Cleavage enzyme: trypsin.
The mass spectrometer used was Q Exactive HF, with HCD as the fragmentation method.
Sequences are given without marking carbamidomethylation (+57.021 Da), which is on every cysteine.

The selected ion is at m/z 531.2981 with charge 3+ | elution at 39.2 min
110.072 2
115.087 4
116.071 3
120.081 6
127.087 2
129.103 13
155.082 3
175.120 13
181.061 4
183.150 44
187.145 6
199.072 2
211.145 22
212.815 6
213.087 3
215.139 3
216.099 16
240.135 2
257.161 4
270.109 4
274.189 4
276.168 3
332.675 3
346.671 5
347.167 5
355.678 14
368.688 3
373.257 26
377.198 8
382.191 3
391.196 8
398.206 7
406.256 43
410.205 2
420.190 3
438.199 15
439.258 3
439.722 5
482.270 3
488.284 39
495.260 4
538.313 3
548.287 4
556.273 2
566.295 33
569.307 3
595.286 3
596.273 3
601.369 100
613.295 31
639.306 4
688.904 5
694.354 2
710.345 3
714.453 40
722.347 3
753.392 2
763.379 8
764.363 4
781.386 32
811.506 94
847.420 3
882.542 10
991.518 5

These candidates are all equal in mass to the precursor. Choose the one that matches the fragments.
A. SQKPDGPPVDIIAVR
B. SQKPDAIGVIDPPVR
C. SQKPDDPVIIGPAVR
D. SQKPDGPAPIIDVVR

Option D. The matched b and y ions number 9 for A, 5 for B, 5 for C and 19 for D.

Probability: 0.99
Assignments:
175.120 → y1 +R
274.189 → y2 +V
373.257 → y3 +V
488.284 → y4 +D
601.369 → y5 +I
714.453 → y6 +I
811.506 → y7 +P
406.256 → y7(2+)
882.542 → y8 +A
688.904 → y13(2+)
216.099 → b2 +SQ
556.273 → b5 +KPD
613.295 → b6 +G
710.345 → b7 +P
355.678 → b7(2+)
781.386 → b8 +A
391.196 → b8(2+)
439.722 → b9(2+) +P
991.518 → b10 +I
257.161 → y2-NH3
199.072 → b2-NH3
595.286 → b6-H2O
596.273 → b6-NH3
346.671 → b7-H2O(2+)
347.167 → b7-NH3(2+)
763.379 → b8-H2O
764.363 → b8-NH3
382.191 → b8-H2O(2+)
753.392 → a8
127.087 → int(GP-CO)
155.082 → int(GP)
183.150 → int(PI-CO)
211.145 → int(PI)
213.087 → int(PD)
270.109 → int(PDG)
398.206 → int(KPDG)
438.199 → int(PDGPA)
439.258 → int(PIID)